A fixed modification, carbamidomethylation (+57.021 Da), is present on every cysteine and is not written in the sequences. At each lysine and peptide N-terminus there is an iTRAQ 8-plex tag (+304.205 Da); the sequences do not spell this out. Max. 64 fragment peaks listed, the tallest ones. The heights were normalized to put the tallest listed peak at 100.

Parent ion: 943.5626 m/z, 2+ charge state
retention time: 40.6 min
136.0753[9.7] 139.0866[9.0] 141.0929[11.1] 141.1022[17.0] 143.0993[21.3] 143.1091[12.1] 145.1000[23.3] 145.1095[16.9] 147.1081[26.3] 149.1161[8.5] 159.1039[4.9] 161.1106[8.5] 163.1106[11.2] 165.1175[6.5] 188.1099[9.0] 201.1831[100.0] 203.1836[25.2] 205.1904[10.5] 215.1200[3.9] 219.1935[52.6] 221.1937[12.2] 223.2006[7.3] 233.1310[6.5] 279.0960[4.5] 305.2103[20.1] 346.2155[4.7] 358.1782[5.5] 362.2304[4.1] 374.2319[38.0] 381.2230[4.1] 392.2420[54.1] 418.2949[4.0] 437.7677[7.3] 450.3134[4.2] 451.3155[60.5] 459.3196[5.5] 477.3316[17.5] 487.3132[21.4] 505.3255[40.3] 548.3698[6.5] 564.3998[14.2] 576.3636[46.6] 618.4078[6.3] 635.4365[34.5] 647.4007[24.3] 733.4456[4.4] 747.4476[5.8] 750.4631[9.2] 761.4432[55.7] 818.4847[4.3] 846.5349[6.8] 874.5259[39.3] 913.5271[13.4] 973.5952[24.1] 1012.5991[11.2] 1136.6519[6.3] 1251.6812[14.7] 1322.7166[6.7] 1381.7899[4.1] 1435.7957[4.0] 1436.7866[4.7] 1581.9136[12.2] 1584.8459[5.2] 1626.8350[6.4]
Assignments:
136.0753	Y immonium
279.0960	YD internal
305.2103	cleaved tag
392.2420	b_1
451.3155	y_1
477.3316	a_2
487.3132	b_2-H2O
505.3255	b_2
548.3698	a_3
564.3998	y_2
576.3636	b_3
618.4078	y_3-NH3
635.4365	y_3
647.4007	b_4
733.4456	a_5
750.4631	y_4
761.4432	b_5
846.5349	a_6
874.5259	b_6
913.5271	y_5
973.5952	b_7
1012.5991	y_6
1136.6519	b_8
1251.6812	b_9
1322.7166	b_10
1381.7899	y_10
1435.7957	b_11
1436.7866	b_11 isotope
Candidate: SLAANIVYDALK
ID confidence: very high, 99%
Mods: only the fixed ones
Formula: C72[13C]14H144N20[15N]2O24
Share of listed intensity explained: 52%
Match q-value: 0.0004
From protein: Small ribosomal subunit protein uS7 (rpsG, B0JSE2)
Residues: 37-48
Neutral mass: 1885.111 Da
Residues whose order the peaks leave open: none

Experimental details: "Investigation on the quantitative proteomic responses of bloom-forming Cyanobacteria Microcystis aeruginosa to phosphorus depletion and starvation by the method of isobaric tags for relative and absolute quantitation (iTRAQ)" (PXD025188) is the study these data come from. The sample originates from Microcystis aeruginosa. Conditions of this sample: strain: FACHB-905; material: cells; medium: BG-11 with varied phosphorus; time: 7 days; mixed conditions: phosphorus 5.4 mg/L (2 replicates), 0.054 mg/L (3 replicates), 0 mg/L (3 replicates); fraction: SCX fraction 5. The proteins underwent trypsin digestion. Acquired on Q Exactive HF with HCD.